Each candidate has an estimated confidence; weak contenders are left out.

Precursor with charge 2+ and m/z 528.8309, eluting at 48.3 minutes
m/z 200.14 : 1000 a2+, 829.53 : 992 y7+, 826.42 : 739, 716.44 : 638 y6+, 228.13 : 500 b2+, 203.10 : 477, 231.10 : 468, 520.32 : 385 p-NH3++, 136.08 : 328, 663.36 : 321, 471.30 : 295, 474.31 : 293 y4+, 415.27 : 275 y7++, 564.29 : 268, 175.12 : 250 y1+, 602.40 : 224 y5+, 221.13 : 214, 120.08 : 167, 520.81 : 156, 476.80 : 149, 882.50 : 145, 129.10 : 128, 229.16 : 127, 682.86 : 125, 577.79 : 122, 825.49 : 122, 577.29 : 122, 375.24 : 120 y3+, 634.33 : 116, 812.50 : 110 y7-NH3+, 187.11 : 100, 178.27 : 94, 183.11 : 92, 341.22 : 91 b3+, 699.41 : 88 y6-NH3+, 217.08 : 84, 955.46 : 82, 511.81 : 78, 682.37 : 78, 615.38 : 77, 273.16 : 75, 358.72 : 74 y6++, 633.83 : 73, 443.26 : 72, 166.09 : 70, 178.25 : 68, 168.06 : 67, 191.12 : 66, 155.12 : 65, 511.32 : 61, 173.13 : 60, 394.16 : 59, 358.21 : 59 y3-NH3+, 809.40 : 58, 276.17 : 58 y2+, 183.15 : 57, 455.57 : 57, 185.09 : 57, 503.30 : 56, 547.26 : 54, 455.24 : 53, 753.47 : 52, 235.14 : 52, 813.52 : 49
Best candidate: NILNKVVTR (99%)
Modifications: none | Elemental formula: C46H85N15O13 | Monoisotopic mass: 1055.6451 Da | Error: +2.0 ppm | Intensity explained: 44% | Protein: Calpain small subunit 1 (CAPNS1, P04632) | Position in protein: 122-130 | Taxon: Homo sapiens | Precursor neutral mass: 1055.647 Da

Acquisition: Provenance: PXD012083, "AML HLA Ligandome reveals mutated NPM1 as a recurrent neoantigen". The sample was prepared from Homo sapiens. Keep in mind that nobody digested this sample with a protease before measuring it. Fragmentation mode: HCD.